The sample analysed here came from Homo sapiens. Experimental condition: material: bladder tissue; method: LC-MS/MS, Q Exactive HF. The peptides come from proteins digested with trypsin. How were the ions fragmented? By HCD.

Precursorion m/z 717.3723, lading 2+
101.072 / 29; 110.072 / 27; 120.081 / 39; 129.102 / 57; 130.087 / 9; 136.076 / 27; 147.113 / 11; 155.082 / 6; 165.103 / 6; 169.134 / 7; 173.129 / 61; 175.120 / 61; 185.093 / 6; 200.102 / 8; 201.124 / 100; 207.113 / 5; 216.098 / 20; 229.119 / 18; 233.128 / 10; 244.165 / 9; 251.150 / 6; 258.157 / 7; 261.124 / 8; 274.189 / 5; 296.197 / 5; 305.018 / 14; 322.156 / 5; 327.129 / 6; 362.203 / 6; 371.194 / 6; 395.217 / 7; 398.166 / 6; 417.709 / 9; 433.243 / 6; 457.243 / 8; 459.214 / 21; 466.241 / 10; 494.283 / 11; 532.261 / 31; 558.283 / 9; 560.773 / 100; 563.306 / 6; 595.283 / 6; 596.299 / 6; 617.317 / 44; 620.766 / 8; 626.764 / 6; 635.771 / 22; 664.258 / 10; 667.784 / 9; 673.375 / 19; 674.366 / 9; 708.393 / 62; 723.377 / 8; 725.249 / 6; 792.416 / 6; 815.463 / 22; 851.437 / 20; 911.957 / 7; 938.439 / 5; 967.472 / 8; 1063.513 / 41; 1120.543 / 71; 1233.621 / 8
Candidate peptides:
  SLIGPDQKEYQR	near certain
Modifications: none | Formula: C62H100N18O21 | Error: -0.7 ppm | Matched intensity: 53% | Source protein: Dedicator of cytokinesis protein 7 (DOCK7, Q96N67) | Organism: Homo sapiens | Observed mass: 1432.730 Da
Identified fragments:
560.773: y9++
201.124: b2
1120.543: y9
175.120: y1
173.129: a2
617.317: y10++
1063.513: y8
532.261: y8++
101.072: imm Q
136.076: imm Y
851.437: y6
466.241: y3
417.709: y6-NH3++
1233.621: y10
723.377: y5
398.166: GPDQ internal
155.082: GP internal
595.283: y4
296.197: b3-H2O